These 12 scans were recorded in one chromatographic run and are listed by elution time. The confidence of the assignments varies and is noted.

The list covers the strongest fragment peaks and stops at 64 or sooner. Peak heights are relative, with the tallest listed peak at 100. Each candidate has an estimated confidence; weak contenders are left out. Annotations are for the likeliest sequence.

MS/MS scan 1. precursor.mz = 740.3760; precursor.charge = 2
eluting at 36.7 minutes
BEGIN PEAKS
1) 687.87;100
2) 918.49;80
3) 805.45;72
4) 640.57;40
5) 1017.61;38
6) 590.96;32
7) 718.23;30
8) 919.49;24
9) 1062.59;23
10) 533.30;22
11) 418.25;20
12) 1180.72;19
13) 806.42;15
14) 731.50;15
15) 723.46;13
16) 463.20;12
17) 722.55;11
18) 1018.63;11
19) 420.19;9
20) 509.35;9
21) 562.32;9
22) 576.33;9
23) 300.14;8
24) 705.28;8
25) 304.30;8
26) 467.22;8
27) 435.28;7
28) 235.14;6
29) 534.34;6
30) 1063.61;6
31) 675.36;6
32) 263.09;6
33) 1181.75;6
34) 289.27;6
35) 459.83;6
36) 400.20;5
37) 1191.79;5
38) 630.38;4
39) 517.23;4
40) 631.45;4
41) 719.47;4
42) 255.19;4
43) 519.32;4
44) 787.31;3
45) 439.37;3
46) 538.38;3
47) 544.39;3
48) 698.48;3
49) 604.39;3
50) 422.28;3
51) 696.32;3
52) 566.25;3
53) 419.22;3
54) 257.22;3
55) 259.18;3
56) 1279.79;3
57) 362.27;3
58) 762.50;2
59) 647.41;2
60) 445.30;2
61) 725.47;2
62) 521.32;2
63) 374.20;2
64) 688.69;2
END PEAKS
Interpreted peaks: y3 (289.27) | y4 (418.25) | y5 (533.30) | y6 (718.23) | y7 (805.45) | y8 (918.49) | y8^2+ (459.83) | y9 (1017.61) | y9^2+ (509.35) | y10 (1180.72) | y10^2+ (590.96) | y11 (1279.79) | y11^2+ (640.57) | y12^2+ (705.28) | b3 (300.14) | b4 (463.20) | b5 (562.32) | b6 (675.36) | b7 (762.50) | b9 (1062.59) | y4-18 (400.20) | b4-18 (445.30) | b5-18 (544.39) | a4 (435.28) | a6 (647.41) | p-18^2+ (731.50) | y4 13C (419.22) | y7 13C (806.42) | y8 13C (919.49) | y9 13C (1018.63) | b9 13C (1063.61) | y10 13C (1181.75)
Likeliest peptide: AEVYVLSK[Carbamidomethyl]DEGGR (90%)
Matched intensity: 69%
Residues whose order the peaks leave open: G11-R13

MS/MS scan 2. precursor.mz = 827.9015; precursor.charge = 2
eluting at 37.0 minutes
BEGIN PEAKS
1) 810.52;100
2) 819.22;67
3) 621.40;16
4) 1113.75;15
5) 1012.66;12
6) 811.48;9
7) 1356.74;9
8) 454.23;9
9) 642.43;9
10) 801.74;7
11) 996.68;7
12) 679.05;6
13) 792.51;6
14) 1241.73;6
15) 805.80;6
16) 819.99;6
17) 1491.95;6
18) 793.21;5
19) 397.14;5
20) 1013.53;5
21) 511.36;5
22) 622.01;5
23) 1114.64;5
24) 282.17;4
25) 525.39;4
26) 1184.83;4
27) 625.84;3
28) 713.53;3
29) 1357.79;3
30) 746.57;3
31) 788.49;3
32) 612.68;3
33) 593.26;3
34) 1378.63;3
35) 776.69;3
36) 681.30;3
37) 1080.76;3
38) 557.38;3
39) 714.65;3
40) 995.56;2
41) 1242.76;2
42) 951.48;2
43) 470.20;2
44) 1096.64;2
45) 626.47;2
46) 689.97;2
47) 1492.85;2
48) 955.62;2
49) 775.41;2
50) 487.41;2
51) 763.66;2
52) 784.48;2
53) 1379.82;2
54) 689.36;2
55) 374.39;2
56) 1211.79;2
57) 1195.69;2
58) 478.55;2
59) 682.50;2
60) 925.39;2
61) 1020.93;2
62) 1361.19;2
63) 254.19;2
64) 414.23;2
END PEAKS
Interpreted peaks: y4 (511.36) | y5 (642.43) | y6 (713.53) | y8 (955.62) | y9 (1012.66) | y10 (1113.75) | y10^2+ (557.38) | y12 (1241.73) | y12^2+ (621.40) | y13 (1356.74) | y13^2+ (679.05) | b10 (1013.53) | y10-17 (1096.64) | b2-17 (282.17) | b4-17 (454.23) | b5-17 (525.39) | b6-17 (626.47) | b13-17 (1378.63) | y7-17 or b8-18 (810.52) | p-18^2+ (819.22) | y10 13C (1114.64) | y12 13C (1242.76) | y13 13C (1357.79) | b13-17 13C (1379.82)
Likeliest peptide: [Carbamidomethyl]-QIDGATGQNAMNHIK (25%); something unlisted (75%)

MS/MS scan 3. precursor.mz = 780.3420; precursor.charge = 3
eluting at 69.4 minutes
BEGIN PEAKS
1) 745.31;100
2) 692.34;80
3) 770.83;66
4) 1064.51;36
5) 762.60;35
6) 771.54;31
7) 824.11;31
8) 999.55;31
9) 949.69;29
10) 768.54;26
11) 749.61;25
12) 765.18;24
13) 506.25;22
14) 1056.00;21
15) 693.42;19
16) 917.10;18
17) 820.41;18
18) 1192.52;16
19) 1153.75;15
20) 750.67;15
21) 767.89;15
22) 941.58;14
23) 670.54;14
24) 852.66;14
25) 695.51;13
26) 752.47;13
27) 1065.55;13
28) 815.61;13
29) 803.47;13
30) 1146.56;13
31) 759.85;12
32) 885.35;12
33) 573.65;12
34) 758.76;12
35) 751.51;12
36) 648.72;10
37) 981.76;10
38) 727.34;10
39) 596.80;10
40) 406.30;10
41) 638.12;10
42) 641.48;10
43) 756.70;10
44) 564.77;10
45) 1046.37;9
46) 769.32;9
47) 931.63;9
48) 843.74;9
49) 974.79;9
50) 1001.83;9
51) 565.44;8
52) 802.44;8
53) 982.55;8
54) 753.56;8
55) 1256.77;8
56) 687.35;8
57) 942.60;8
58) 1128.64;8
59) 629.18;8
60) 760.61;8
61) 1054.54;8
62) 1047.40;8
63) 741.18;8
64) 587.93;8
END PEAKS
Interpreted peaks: y4 (506.25) | y6 (692.34) | y7 (820.41) | y9 (1064.51) | y10 (1192.52) | y10^2+ (596.80) | y11^2+ (670.54) | y12^2+ (727.34) | b5 (641.48) | b8 (999.55) | b9 (1146.56) | b10^2+ (638.12) | b11^2+ (695.51) | b12^2+ (759.85) | b13^2+ (824.11) | b14^2+ (852.66) | b15^2+ (917.10) | b16^2+ (974.79) | y7-18 (802.44) | y10-18^2+ (587.93) | b6-18 (752.47) | b9-18 (1128.64) | y6 13C (693.42) | y9 13C (1065.55)
Likeliest peptide: ELRELEDNFQDEQGEDTDR selected as M+1 (99%)
Matched intensity: 39%
Residues whose order the peaks leave open: E1-L5, E6-D7, T17-R19

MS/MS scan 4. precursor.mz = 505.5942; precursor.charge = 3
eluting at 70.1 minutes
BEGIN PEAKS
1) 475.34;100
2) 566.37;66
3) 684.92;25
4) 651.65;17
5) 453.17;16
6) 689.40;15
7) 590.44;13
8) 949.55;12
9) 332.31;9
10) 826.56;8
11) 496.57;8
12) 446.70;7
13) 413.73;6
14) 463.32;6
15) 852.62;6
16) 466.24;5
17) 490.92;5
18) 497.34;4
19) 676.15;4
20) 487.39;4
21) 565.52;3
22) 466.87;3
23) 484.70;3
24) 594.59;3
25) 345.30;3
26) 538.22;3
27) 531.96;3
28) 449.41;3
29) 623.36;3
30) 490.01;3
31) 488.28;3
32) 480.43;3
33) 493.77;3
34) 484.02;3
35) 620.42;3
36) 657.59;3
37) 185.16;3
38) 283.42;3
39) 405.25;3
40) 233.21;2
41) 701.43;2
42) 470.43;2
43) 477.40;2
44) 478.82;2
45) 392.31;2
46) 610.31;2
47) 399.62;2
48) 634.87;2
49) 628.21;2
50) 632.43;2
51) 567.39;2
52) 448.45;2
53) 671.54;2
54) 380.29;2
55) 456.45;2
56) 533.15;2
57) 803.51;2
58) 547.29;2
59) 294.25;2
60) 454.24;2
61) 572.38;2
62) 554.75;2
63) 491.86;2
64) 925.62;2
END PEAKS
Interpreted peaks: y3 (405.25) | y4 (590.44) | y5 (689.40) | y6 (852.62) | y7 (949.55) | y7^2+ (475.34) | y8^2+ (531.96) | b4 (453.17) | b5 (566.37) | b6^2+ (332.31) | b7 (826.56) | b8 (925.62) | b8^2+ (463.32) | b10^2+ (620.42) | b11^2+ (684.92) | b4 13C (454.24) | b5 13C (567.39)
Likeliest peptide: HMALLPYVK[Carbamidomethyl]EEQ (65%); HMALLPYVKE[Carbamidomethyl]EQ (5%); something unlisted (30%)
Same sequence; the site is what is uncertain.

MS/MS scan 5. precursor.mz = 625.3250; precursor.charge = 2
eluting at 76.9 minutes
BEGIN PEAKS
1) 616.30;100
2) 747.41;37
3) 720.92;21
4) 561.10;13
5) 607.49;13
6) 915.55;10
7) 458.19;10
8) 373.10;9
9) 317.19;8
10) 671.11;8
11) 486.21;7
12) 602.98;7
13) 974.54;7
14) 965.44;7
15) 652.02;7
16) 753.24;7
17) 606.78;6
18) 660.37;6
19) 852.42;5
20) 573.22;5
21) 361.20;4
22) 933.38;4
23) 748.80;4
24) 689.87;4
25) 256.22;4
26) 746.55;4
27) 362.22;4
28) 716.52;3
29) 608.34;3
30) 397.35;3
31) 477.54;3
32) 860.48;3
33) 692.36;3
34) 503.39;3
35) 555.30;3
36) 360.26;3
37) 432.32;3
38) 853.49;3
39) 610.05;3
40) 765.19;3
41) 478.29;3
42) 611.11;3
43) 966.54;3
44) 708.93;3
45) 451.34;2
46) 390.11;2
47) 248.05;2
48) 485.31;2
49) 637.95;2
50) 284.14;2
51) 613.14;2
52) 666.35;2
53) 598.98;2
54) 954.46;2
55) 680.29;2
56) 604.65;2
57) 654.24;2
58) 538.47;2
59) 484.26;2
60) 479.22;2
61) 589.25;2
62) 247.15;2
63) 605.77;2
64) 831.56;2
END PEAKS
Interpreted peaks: no ion series assigned
Likeliest peptide: none found

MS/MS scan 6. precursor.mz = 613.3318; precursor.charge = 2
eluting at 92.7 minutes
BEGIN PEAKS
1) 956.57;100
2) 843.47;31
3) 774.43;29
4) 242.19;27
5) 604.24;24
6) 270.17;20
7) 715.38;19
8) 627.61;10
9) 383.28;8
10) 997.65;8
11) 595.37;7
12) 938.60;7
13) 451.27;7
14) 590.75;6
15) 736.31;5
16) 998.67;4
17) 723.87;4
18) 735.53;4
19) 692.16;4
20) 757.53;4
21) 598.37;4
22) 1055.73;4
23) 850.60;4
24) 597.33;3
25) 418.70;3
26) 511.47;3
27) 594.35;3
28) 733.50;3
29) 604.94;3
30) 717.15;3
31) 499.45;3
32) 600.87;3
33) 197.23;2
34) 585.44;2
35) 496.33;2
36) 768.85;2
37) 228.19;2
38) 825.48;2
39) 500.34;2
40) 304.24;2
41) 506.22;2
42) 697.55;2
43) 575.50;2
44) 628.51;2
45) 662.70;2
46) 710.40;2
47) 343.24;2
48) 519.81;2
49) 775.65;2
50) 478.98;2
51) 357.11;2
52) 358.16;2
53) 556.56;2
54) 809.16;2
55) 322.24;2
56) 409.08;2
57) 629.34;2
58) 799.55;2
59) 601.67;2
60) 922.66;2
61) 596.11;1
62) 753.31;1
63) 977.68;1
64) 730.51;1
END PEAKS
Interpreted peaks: y2 (304.24) | y3 (451.27) | y5 (715.38) | y6 (843.47) | y7 (956.57) | y8 (1055.73) | b2 (270.17) | b3 (383.28) | b4 (511.47) | y4-17 (597.33) | y6-18 (825.48) | y7-18 (938.60) | b5-18 (594.35) | b5-17 (595.37) | b6-18 (757.53) | a2 (242.19) | p-18^2+ (604.24)
Likeliest peptide: [Carbamidomethyl]-LVIQTYFER (70%); something unlisted (30%)

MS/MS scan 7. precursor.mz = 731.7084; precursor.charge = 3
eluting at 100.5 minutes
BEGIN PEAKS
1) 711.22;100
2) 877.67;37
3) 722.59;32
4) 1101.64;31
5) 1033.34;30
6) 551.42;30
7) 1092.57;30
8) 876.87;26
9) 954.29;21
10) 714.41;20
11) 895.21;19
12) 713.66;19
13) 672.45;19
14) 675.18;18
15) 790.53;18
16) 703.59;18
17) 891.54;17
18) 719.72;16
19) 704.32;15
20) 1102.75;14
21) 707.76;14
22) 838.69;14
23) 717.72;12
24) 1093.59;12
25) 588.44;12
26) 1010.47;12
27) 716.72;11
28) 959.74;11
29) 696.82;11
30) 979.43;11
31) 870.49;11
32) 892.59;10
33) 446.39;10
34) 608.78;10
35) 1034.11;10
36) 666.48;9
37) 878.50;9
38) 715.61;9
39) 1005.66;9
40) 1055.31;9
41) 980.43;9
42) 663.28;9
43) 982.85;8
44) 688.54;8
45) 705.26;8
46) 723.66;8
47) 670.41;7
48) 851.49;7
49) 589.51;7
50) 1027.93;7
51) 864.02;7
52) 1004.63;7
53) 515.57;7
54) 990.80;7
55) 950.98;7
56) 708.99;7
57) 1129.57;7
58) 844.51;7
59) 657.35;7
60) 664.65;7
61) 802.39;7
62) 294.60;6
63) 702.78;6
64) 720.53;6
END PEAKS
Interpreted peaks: y5 (588.44) | y6 (703.59) | y7 (790.53) | y8 (891.54) | y8^2+ (446.39) | y9 (1004.63) | y10 (1101.64) | y10^2+ (551.42) | y15^2+ (895.21) | y16^2+ (959.74) | y17^2+ (1033.34) | b5 (722.59) | b6 (851.49) | b7 (979.43) | b8 (1092.57) | b5-18 (704.32) | b5-18 13C (705.26) | b5 13C (723.66) | y8 13C (892.59) | b8 13C (1093.59) | y10 13C (1102.75)
Likeliest peptide: KFEWMEQLPLTSN[Deamidated]GKIDR (95%)
Matched intensity: 38%
Residues whose order the peaks leave open: W4-M5, G14-R18

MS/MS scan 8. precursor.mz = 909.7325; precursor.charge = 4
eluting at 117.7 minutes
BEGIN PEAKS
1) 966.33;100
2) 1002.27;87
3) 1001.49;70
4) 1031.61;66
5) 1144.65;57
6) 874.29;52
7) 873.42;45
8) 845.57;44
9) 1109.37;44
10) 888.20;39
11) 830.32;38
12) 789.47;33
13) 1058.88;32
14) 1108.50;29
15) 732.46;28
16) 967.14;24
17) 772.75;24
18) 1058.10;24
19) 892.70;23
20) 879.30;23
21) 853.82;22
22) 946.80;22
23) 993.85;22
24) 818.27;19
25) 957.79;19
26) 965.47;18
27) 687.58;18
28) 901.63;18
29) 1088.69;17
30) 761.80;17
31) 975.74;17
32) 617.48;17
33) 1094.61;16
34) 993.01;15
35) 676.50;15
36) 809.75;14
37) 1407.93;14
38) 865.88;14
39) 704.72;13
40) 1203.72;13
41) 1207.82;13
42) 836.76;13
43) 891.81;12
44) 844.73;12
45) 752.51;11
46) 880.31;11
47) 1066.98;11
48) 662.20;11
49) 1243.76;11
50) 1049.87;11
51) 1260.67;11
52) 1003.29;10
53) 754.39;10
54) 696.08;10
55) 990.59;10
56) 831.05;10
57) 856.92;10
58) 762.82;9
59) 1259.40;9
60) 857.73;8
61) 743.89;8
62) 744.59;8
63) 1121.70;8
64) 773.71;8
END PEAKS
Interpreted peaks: y12 (1260.67) | y13^2+ (687.58) | y17^2+ (873.42) | y19^2+ (966.33) | y22^2+ (1108.50) | y25^2+ (1259.40) | b10 (990.59) | b18-18^2+ (901.63) | y23^3+ or y15^2+ (772.75) | y20^2+ or y30^3+ (1001.49) | y21^2+ or y32^3+ (1058.10)
Likeliest peptide: IIHTAVGAINESDVTLANASN[Deamidated]GIIIGFNVRPDSGAK (75%); something unlisted (25%)

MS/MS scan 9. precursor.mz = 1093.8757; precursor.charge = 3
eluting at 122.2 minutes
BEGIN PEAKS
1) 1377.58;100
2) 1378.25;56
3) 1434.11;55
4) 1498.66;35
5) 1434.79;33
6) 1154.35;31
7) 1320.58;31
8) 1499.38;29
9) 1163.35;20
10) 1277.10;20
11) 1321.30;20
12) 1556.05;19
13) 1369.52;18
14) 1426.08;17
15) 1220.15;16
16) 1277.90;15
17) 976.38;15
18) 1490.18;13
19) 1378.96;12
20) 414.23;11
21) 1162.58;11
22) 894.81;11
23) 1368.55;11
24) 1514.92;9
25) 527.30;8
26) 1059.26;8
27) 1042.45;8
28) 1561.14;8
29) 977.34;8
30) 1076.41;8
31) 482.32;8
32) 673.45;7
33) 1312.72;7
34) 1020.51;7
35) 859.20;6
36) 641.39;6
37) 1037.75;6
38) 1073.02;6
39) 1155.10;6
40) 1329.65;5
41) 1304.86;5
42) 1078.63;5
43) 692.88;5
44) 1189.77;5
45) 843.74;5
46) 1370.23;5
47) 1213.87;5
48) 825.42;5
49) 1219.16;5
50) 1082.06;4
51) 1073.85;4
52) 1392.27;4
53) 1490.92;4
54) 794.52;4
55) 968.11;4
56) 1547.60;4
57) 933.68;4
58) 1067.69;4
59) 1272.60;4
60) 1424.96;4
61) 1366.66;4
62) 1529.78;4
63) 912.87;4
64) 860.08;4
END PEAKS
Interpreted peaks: y8 (933.68) | y12^2+ (673.45) | y14^2+ (794.52) | y15^2+ (859.20) | y17^2+ (976.38) | y20^2+ (1162.58) | y21^2+ (1219.16) | y22^2+ (1277.10) | y23^2+ (1320.58) | y24^2+ (1377.58) | y25^2+ (1434.11) | y26^2+ (1498.66) | b3 (414.23) | b4 (527.30) | b5 (641.39) | b11 (1329.65) | b16^2+ (968.11) | b7-18 (825.42) | y16^2+ or b15-18^2+ (894.81) | y24-18^2+ or y24-17^2+ (1368.55)
Likeliest peptide: [Carbamidomethyl]-LNEINSDIQNMYAENQGLLETDKTIIDK (30%); something unlisted (70%)

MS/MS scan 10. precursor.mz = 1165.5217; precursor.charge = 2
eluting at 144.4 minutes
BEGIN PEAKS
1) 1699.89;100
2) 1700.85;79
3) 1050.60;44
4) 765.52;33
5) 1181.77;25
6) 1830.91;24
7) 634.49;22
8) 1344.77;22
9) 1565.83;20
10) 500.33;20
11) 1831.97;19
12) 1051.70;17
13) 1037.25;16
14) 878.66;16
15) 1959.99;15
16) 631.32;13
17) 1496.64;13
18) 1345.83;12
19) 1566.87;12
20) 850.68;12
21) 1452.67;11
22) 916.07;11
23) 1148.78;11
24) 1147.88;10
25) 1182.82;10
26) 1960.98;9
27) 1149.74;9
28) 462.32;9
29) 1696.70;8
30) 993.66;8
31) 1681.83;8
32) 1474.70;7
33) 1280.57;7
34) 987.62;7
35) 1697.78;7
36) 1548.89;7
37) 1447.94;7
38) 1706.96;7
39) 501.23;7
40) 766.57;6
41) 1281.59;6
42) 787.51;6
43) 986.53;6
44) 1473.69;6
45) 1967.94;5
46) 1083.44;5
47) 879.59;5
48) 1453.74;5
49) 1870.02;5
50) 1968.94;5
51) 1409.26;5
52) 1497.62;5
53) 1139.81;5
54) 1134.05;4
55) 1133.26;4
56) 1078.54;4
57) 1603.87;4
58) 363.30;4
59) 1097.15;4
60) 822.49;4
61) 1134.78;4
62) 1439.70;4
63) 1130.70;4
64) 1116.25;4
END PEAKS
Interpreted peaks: y3 (363.30) | y4 (462.32) | y6 (634.49) | y7 (765.52) | y8 (878.66) | y9 (993.66) | y10 (1050.60) | y11 (1181.77) | y12 (1344.77) | y13 (1473.69) | y15 (1699.89) | y15^2+ (850.68) | y16 (1830.91) | y16^2+ (916.07) | y17 (1959.99) | y18^2+ (1037.25) | b4 (500.33) | b5 (631.32) | b8 (986.53) | b10 (1280.57) | b12 (1452.67) | b13 (1565.83) | b17 (1967.94) | y15-18 (1681.83) | b4 13C (501.23) | y7 13C (766.57) | y8 13C (879.59) | y10 13C (1051.70) | y11 13C (1182.82) | b10 13C (1281.59) | y12 13C (1345.83) | b12 13C (1453.74) | b13 13C (1566.87) | y15 13C (1700.85) | y16 13C (1831.97) | y17 13C (1960.98) | b17 13C (1968.94)
Likeliest peptide: [Carbamidomethyl]-VTIEMPEEYMGDIMGDVTSR (70%); something unlisted (30%)

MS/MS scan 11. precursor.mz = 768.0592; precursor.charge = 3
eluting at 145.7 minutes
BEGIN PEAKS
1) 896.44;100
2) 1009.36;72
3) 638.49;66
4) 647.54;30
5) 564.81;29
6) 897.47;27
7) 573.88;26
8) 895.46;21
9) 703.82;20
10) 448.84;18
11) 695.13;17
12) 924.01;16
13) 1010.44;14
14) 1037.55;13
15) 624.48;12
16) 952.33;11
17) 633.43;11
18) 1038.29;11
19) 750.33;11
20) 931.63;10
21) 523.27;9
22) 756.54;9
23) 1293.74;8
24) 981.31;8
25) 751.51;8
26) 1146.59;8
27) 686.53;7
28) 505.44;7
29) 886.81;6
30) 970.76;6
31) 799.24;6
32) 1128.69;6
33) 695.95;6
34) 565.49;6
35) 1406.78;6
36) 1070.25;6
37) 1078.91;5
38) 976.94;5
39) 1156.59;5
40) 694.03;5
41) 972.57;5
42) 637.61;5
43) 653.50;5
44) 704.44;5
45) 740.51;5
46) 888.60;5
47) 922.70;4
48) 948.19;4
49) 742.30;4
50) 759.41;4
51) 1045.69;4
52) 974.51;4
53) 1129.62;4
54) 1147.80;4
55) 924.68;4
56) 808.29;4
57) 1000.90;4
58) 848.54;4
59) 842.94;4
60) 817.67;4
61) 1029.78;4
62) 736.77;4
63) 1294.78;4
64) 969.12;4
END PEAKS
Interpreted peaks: y7 (896.44) | y7^2+ (448.84) | y8 (1009.36) | y8^2+ (505.44) | y9 (1156.59) | y11^2+ (686.53) | b5 (624.48) | b8 (931.63) | b9 (1045.69) | b9^2+ (523.27) | b10 (1146.59) | b10^2+ (573.88) | b11 (1293.74) | b11^2+ (647.54) | b12 (1406.78) | b12^2+ (703.82) | y17-18^2+ (1037.55) | b10-18 (1128.69) | b10-18^2+ (564.81) | b11-18^2+ (638.49) | b12-18^2+ (695.13) | y7 13C (897.47) | y8 13C (1010.44) | b10-18 13C (1129.62) | b11 13C (1294.78)
Likeliest peptide: [Delta:H(2)C(2)]-IAFHEPPINTFLPDSTYWK (70%); something unlisted (30%)

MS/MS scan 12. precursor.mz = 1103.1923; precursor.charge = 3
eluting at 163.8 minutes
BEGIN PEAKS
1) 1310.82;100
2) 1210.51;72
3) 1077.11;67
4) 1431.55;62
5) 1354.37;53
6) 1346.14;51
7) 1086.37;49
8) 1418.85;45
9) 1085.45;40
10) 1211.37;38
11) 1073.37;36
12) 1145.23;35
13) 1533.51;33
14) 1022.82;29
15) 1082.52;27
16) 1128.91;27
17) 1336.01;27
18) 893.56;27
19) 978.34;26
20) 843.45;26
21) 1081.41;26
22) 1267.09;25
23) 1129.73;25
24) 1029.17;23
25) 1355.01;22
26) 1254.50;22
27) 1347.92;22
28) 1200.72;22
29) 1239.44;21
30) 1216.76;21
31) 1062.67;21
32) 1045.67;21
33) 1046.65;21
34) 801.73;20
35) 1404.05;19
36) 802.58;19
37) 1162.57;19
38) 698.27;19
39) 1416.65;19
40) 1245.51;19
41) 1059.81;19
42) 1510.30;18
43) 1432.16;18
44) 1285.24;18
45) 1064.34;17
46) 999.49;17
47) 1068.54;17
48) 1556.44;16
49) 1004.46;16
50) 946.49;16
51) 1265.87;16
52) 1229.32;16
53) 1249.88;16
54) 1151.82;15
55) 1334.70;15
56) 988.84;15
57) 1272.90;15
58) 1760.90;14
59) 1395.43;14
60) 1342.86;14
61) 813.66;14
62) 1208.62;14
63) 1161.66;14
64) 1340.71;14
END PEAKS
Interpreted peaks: y9 (1082.52) | y15^2+ (893.56) | y18^2+ (1029.17) | y20^2+ (1128.91) | y21^2+ (1210.51) | y22^2+ (1267.09) | y23^2+ (1310.82) | y24^2+ (1354.37) | y25^2+ (1418.85) | y27^2+ (1533.51) | y27^3+ (1022.82)
Likeliest peptide: EITQESSLYVTGTITEDN[Deamidated]RSDLGYEMQVK (70%); EITQESSLYVTGTITEDNRSDLGYEMQ[Deamidated]VK (15%); something unlisted (15%)
Same sequence; the site is what is uncertain.

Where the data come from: Sample source (organism): Staphylococcus aureus subsp. aureus str. Newman. Proteins were digested with trypsin. Method used for fragmentation: CID. Fragment m/z values are accurate only to about 0.5.